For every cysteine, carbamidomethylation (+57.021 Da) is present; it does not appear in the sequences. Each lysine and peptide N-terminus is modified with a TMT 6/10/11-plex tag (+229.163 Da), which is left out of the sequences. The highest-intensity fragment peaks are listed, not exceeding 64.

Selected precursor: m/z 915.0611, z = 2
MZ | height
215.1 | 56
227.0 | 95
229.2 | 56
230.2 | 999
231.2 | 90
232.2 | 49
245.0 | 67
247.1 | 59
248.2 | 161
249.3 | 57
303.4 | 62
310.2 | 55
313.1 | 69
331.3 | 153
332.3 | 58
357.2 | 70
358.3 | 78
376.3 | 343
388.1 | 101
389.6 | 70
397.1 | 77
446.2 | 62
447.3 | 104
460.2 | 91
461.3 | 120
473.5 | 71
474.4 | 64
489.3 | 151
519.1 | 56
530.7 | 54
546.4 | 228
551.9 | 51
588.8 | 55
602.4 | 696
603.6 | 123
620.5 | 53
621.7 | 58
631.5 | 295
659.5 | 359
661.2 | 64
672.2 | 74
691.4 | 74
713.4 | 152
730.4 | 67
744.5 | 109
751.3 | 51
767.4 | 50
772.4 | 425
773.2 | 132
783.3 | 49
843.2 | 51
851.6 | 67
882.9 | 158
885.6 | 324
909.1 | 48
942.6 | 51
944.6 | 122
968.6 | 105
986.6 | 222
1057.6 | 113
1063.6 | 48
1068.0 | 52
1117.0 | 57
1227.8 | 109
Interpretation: TGTGLLLTLQPEK (0.99)
Calculated monoisotopic mass: 1828.1075 Da
Mass error: +0.1 ppm
Bond coverage: 10 of 12
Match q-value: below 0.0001
Protein match: Lysosomal acid glucosylceramidase (Gba1, P17439)
Residues: 80-92
Taxon: Mus musculus
Measured neutral mass: 1828.108 Da
Residues the ladder does not order: G2-T3, P11-E12
Peak annotations: b1 (331.3), y1-18 (358.3), y1 (376.3), a3 (461.3), b3 (489.3), b4 (546.4), y3 (602.4), a5 (631.5), b5 (659.5), y4-17 (713.4), y4 (730.4), a6 (744.5), b6 (772.4), b6 iso1 (773.2), b7 (885.6), y6 (944.6), b8-18 (968.6), b8 (986.6), y7 (1057.6), b10 (1227.8)

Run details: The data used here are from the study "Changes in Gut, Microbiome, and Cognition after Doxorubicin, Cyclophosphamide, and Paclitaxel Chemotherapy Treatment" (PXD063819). Organism(s): Mus musculus. Peptides were produced with trypsin as the protease. Spectra from Orbitrap Eclipse. Fragment masses are of low resolution, good to about 0.5 m/z.